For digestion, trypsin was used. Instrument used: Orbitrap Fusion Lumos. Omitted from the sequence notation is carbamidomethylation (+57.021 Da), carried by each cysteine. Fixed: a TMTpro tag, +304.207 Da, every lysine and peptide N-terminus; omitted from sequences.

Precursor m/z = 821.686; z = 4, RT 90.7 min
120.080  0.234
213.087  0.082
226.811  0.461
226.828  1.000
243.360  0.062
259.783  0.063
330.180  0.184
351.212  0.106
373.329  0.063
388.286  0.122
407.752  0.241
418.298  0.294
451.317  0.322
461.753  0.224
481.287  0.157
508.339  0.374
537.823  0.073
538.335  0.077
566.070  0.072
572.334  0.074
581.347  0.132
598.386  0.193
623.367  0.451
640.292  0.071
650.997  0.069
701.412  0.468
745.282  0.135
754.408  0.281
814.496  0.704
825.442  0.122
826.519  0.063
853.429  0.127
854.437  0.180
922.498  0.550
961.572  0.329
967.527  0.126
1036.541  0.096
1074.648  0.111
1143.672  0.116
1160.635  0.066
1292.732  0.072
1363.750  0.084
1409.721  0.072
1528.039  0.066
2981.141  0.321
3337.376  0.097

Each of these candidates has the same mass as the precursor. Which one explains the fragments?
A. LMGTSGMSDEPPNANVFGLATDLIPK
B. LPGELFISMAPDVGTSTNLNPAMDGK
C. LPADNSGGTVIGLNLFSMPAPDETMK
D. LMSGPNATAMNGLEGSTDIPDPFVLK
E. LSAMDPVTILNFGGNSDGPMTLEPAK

Choice B (LPGELFISMAPDVGTSTNLNPAMDGK). Match counts for b and y ions: 2 for A, 15 for B, 3 for C, 2 for D and 2 for E.

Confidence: 0.99
Fragment matches:
mz,ion
120.080,immonium F
213.087,int(PD)
418.298,b(1)
451.317,y(1)
461.753,y(6)(2+)
508.339,y(2)
623.367,y(3)
701.412,b(4)
754.408,y(4)
814.496,b(5)
825.442,y(5)
922.498,y(6)
961.572,b(6)
1036.541,y(7)
1074.648,b(7)
1143.672,b(8)-18
1292.732,b(9)
1363.750,b(10)